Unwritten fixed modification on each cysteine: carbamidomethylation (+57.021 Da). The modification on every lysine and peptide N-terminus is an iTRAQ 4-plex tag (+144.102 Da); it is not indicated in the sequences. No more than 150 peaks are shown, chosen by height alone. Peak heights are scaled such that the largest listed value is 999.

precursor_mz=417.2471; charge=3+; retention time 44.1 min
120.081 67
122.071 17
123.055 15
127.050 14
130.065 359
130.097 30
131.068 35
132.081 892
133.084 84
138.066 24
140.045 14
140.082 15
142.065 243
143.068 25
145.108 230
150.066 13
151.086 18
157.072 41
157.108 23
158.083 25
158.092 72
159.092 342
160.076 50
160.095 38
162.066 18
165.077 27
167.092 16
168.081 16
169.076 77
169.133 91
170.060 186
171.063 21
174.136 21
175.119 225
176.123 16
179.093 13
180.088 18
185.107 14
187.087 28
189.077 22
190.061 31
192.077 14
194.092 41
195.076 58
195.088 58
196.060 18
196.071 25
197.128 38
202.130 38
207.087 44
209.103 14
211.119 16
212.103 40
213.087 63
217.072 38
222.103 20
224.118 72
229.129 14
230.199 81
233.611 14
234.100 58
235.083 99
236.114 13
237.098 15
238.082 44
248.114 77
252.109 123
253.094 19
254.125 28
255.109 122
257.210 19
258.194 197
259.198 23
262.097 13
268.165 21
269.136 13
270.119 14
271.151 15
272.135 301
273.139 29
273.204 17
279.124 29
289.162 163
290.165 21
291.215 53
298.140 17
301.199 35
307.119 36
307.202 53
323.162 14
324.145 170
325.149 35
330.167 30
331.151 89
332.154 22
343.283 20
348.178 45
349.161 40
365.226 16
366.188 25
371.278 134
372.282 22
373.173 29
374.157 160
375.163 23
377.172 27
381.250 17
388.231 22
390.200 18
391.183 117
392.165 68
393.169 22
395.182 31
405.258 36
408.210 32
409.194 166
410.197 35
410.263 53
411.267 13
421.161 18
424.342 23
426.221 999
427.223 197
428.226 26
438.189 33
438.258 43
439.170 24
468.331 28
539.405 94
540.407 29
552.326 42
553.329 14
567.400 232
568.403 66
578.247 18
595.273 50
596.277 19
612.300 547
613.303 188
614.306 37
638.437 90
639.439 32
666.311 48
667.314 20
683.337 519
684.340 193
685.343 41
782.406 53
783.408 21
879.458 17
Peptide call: ILPVAWHNR
Posterior probability: 99%
Could also be: n/a
Mass error: -1.5 ppm; Intensity explained: 56%; Bond coverage: 8 of 8; Protein: Lactadherin (MFGE8, Q08431); Taxon: Homo sapiens; Measured neutral mass: 1248.719 Da; Order taken from the database: none
Peak assignments: 175.119: y1; 289.162: y2; 426.221: y3; 612.300: y4; 683.337: y5; 782.406: y6; 879.458: y7; 258.194: b1; 371.278: b2; 468.331: b3; 567.400: b4; 638.437: b5; 157.108: y1-H2O; 158.092: y1-NH3; 271.151: y2-H2O; 272.135: y2-NH3; 408.210: y3-H2O; 409.194: y3-NH3; 595.273: y4-NH3; 298.140: y4-NH3++; 666.311: y5-NH3; 230.199: a1; 343.283: a2; 539.405: a4; 169.133: internal PV-CO; 197.128: internal PV; 252.109: internal HN; 268.165: internal PVA; 324.145: internal WH; 381.250: internal LPVA; 395.182: internal AWH; 438.189: internal WHN; 159.092: imm(W); 145.108: whole tag; 160.095: imm(W) isotope; 176.123: y1 isotope; 259.198: b1 isotope; 273.139: y2-NH3 isotope; 290.165: y2 isotope; 325.149: internal WH isotope; 372.282: b2 isotope; 410.197: y3-NH3 isotope; 427.223: y3 isotope; 428.226: y3 2nd isotope; 540.407: a4 isotope; 568.403: b4 isotope; 596.277: y4-NH3 isotope; 613.303: y4 isotope; 614.306: y4 2nd isotope; 639.439: b5 isotope; 667.314: y5-NH3 isotope; 684.340: y5 isotope; 685.343: y5 2nd isotope; 783.408: y6 isotope

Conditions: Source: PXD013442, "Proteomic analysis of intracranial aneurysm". The sample was sourced from Homo sapiens. Sample details: material: brain vessel tissue; groups in itraq mix: control and three intracranial aneurysm subgroups (pooled). Digested with trypsin. These are HCD spectra acquired on LTQ Orbitrap.